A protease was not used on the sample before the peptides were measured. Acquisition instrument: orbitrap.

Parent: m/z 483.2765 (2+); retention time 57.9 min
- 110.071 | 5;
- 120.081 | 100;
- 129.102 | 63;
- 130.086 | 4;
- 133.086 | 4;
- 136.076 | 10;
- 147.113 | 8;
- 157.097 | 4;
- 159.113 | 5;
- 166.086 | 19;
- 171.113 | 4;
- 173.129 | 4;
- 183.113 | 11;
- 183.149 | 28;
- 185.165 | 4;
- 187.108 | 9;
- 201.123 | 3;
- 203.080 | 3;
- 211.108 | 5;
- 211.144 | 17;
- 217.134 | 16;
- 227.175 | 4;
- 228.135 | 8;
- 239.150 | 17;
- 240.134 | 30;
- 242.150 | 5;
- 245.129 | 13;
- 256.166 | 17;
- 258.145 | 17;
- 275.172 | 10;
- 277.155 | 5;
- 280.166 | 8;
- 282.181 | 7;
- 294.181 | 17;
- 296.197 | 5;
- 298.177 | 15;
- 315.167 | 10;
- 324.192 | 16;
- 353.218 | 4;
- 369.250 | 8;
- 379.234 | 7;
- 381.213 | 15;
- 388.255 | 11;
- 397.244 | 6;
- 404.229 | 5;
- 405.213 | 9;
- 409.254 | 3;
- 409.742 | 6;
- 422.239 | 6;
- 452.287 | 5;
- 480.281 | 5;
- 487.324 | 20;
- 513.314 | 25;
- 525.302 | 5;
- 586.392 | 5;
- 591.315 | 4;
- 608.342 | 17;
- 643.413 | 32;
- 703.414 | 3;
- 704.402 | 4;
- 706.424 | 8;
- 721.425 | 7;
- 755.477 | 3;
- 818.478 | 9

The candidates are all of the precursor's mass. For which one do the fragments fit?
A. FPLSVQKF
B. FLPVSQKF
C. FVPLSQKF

FPLSVQKF, labeled A.

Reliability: 0.99
Peak assignments:
120.08  immonium F
166.09  y1
217.13  a2
245.13  b2
277.16  y2-NH3
280.17  int(PLS-H2O)
294.18  y2
298.18  int(PLS)
315.17  int(SVQ)
397.24  int(PLSV)
404.23  y3-H2O
405.21  y3-NH3
409.74  y7^2
422.24  y3
525.30  int(PLSVQ)
591.32  y5-NH3
608.34  y5
703.41  y6-H2O
704.40  y6-NH3
721.43  y6
818.48  y7